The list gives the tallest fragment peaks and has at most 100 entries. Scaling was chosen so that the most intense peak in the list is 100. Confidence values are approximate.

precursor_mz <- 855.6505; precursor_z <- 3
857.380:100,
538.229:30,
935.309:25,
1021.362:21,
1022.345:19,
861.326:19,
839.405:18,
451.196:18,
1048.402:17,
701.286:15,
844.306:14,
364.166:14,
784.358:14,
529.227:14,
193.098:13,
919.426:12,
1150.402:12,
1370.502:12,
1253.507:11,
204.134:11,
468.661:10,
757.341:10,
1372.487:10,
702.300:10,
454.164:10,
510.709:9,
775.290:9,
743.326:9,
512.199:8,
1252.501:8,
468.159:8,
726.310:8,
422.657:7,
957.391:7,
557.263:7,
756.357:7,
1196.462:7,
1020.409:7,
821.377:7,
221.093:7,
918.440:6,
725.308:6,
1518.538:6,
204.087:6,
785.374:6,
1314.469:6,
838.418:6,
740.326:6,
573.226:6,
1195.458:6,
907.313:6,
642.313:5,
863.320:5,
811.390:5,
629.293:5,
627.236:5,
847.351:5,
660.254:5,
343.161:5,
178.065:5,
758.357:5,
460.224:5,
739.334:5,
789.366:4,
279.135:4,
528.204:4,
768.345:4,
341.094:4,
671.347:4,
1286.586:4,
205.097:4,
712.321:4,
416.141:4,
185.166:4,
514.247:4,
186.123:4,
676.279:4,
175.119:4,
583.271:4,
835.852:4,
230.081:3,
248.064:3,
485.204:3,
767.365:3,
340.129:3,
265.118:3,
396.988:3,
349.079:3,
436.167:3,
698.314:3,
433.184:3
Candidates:
1. C[Carbamidomethyl]QFHSDC[Carbamidomethyl]IFGYEC[Carbamidomethyl]C[Carbamidomethyl]YSSC[Carbamidomethyl]GK - 99%
Monoisotopic mass: 2563.9324 Da
Mass error: -1.0 ppm
Stretches of unproven order: C1-F3, G19-K20
Matched peaks:
538.229: y5
935.309: b7
1021.362: y8
861.326: y7
451.196: y4
1048.402: b8
701.286: y6
844.306: y7-NH3
364.166: y3
1150.402: y9
1370.502: y11
1253.507: b10+i
204.134: y2
775.290: b6
1252.501: b10
468.159: b7^2
422.657: y7-NH3^2
1196.462: b9+i
1020.409: a8
573.226: b4
1195.458: b9
660.254: b5
186.123: y2-H2O
340.129: internal-HSD
436.167: b3
433.184: y4-H2O

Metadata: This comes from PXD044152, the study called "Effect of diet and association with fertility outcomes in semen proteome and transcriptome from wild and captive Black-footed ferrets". The sample analysed here came from Mustela nigripes. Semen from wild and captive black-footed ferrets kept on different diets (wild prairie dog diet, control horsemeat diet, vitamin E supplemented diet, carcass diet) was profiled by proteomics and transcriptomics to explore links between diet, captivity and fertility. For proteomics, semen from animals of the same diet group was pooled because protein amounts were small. Semen pellets lysed in RIPA buffer with protease/phosphatase inhibitors; S-Trap tryptic digestion; C18 nanoLC (60 min) on Orbitrap Exploris 480, data-dependent top-30 HCD acquisition; label-free quantification with MSFragger/IonQuant. Recorded for this sample: material: semen (pooled by diet group); method: C18 nanoLC 60 min, Orbitrap Exploris 480, data-dependent acquisition. Proteolysis: trypsin.